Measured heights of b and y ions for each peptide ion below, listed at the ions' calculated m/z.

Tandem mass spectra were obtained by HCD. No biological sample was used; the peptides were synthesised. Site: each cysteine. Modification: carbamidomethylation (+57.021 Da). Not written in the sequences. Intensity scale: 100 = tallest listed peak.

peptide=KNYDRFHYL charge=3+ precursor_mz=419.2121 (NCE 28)
132.102 19 (y_1),
136.074 100 (imm. Y),
295.165 23 (y_2),
481.236 53 (b_7^2),
507.246 5 (y_7^2),
562.767 6 (b_8^2),
564.267 26 (y_8^2),
850.421 5 (y_6)

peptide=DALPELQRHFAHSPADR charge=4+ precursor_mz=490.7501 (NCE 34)
175.119 23 (y_1),
187.071 22 (b_2),
229.622 4 (y_4^2),
273.138 1 (y_5^2),
290.146 1 (y_2),
300.155 4 (b_3),
341.667 8 (y_6^2),
361.183 2 (y_3),
377.186 2 (y_7^2),
397.208 1 (b_4),
450.720 2 (y_8^2),
458.236 21 (y_4),
478.916 5 (y_12^3),
519.249 3 (y_9^2),
521.931 4 (y_13^3),
545.268 18 (y_5),
554.282 100 (y_14^3),
591.976 9 (y_15^3),
597.300 2 (y_10^2),
661.329 4 (y_11^2),
682.327 8 (y_6),
717.871 12 (y_12^2),
753.364 4 (y_7),
782.392 10 (y_13^2),
830.919 3 (y_14^2),
900.432 1 (y_8)

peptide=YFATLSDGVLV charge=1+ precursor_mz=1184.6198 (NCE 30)
231.170 21 (y_2),
311.139 100 (b_2),
382.176 68 (b_3),
483.224 61 (b_4),
589.319 20 (y_6),
596.308 20 (b_5),
855.388 42 (b_8),
954.457 17 (b_9)